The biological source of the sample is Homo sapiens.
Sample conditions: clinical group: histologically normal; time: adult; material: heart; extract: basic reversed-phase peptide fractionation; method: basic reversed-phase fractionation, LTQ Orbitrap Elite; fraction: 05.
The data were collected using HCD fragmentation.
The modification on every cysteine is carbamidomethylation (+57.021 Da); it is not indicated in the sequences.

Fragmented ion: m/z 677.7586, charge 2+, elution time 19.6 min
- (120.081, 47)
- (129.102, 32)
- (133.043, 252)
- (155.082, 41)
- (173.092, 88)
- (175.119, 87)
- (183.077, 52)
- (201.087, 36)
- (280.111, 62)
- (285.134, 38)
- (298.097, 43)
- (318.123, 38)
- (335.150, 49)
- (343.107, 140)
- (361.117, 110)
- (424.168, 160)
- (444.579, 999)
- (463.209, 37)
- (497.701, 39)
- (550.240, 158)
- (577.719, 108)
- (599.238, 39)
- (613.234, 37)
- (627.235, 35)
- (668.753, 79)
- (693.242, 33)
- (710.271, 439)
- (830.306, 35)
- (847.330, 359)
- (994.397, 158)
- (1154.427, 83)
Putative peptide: EACFHCSQCR
Certainty: confident
Elemental formula: C52H79N19O18S3 | Mass error: +1.0 ppm | Share of listed intensity explained: 70% | From protein: Four and a half LIM domains protein 2 (FHL2, Q14192) | Species: Homo sapiens | Measured neutral mass: 1353.503 Da | Residues whose order the peaks leave open: none
Ions assigned: imm(F) = 120.081, imm(C(cam)) = 133.043, a2 = 173.092, y1 = 175.119, b2-H2O = 183.077, b2 = 201.087, internal-FH = 285.134, internal-HC = 298.097, y2-NH3 = 318.123, y2 = 335.150, b3-H2O = 343.107, b3 = 361.117, y6++ = 424.168, y3 = 463.209, y7++ = 497.701, y4 = 550.240, y8++ = 577.719, y9++ = 613.234, b5-H2O = 627.235, parent-H2O++ = 668.753, y5-NH3 = 693.242, y5 = 710.271, y6-NH3 = 830.306, y6 = 847.330, y7 = 994.397, y8 = 1154.427